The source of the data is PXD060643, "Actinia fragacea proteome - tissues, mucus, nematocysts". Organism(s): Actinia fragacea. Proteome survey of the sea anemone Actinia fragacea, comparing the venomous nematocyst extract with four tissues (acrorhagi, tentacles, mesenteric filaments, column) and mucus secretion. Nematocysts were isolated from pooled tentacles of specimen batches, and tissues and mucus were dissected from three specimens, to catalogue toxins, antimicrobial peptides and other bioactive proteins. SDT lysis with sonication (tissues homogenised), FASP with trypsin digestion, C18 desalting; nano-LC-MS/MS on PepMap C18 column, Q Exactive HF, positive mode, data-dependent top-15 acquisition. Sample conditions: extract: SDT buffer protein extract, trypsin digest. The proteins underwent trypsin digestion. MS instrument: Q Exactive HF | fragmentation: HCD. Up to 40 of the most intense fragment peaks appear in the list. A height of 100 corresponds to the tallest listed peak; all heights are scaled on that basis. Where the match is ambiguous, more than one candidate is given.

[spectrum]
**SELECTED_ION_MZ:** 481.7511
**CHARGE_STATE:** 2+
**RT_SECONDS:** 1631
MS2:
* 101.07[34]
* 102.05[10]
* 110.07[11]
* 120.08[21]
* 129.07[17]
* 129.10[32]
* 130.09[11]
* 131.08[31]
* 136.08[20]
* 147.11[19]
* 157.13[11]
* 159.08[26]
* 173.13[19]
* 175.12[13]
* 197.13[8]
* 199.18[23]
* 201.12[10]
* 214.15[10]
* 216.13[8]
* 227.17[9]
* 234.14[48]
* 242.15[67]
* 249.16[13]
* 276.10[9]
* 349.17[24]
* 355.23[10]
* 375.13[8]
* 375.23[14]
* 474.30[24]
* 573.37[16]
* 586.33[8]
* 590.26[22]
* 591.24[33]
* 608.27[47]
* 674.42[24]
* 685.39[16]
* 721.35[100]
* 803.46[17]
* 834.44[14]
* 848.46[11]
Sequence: GAILQMDSK
Confidence: 0.99
Other contenders: n/a
Elemental formula: C40H71N11O14S | Calculated monoisotopic mass: 961.4903 Da | Mass error: -2.7 ppm | Backbone bonds with an ion: 6 of 8 | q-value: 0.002 | Observed mass: 961.488 Da
Labelled peaks: {"a2": 101.07, "b2": 129.07, "y1-H2O": 129.10, "y1-NH3": 130.09, "y1": 147.11, "int. IL-CO": 199.18, "a3": 214.15, "y2-H2O": 216.13, "int. IL": 227.17, "y2": 234.14, "b3": 242.15, "y3": 349.17, "b4": 355.23, "int. QMD": 375.13, "y5-H2O": 590.26, "y5-NH3": 591.24, "y5": 608.27, "y6": 721.35, "y7": 834.44}